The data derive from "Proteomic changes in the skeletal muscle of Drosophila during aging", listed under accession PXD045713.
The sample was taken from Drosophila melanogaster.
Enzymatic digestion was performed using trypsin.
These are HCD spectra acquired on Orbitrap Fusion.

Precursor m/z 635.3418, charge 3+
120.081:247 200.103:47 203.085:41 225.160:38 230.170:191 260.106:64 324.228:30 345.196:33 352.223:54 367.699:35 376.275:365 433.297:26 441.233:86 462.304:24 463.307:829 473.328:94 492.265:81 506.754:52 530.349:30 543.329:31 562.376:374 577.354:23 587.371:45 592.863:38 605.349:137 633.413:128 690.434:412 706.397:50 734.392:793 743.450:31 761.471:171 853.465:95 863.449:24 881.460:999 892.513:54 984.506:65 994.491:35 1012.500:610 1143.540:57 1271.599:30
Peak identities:
Imm-F: 120.081
int(AGA): 200.103
int(MA): 203.085
intact tag: 230.170
int(MAG): 260.106
b1: 345.196
y1: 376.275
y2: 463.307
b2: 492.265
y3: 562.376
a3: 577.354
b3: 605.349
y4: 633.413
y5: 690.434
a4: 706.397
b4: 734.392
y6: 761.471
a5: 853.465
b5-H2O: 863.449
b5: 881.460
y7: 892.513
a6: 984.506
b6-H2O: 994.491
b6: 1012.500
b7: 1143.540
b9: 1271.599
Peptide call: [TMT6plex]-DFLEFMMAGAVSK[TMT6plex]
Assignment confidence: near certain, 99%
Modified residues: a TMT 6/10/11-plex tag on the N-terminus and a TMT 6/10/11-plex tag on K13 | Formula: C81[13C]8H140N16[15N]2O23S2 | Monoisotopic mass: 1902.9989 Da | Error: +2.4 ppm | Bonds covered: 12 of 12 | Neutral mass: 1903.004 Da | Stretches of unproven order: none